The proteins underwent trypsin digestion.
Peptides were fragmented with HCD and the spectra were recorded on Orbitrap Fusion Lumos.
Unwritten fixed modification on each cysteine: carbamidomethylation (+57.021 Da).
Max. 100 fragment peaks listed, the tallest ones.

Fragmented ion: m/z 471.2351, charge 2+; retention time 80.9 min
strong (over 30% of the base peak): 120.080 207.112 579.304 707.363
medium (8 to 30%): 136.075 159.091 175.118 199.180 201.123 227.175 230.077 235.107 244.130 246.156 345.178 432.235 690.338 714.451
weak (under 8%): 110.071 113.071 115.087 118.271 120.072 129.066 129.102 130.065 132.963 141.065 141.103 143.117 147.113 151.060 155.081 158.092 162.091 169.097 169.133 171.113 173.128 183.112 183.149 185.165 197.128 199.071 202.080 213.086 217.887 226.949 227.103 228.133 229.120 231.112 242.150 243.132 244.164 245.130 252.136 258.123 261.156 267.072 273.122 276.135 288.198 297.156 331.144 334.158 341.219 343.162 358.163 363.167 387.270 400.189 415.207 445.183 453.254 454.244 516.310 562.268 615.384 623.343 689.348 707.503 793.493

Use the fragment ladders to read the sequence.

The 2+ precursor ion, m/z 471.2351, has neutral mass 940.456 Da.

Starting from water plus a proton (19.018), the y series reads from the C-terminus:
y1 175.118: +156.100 = R
y2 246.156: +71.038 = A
y3 432.235: +186.079 = W
y4 579.304: +147.069 = F
y5 707.363: +128.059 = Q
Mass difference, last y ion to MH+: 234.10 = a mass that would fit A + Y, or F + S, or H + P

b series read N-terminus first; origin at a proton (1.007):
b2 235.107: +234.100 = a mass that would fit A + Y, or F + S, or H + P
b3 363.167: +128.060 = Q

Result: {234.100}QFWAR, incomplete where a mass is shown.

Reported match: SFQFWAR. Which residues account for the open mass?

234.100: SF, 234.100 by calculation
Whole peptide: calculated 940.456 Da, measured 940.456.

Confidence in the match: confident
Matched peaks:
a2	207.112
y5	707.363
y4	579.304
imm F	120.080
y1	175.118
y5-NH3	690.338
y3	432.235
imm W	159.091
y2	246.156
b2	235.107
internal-FQ	276.135
y3-NH3	415.207
internal-WA	258.123
b3	363.167
y1-NH3	158.092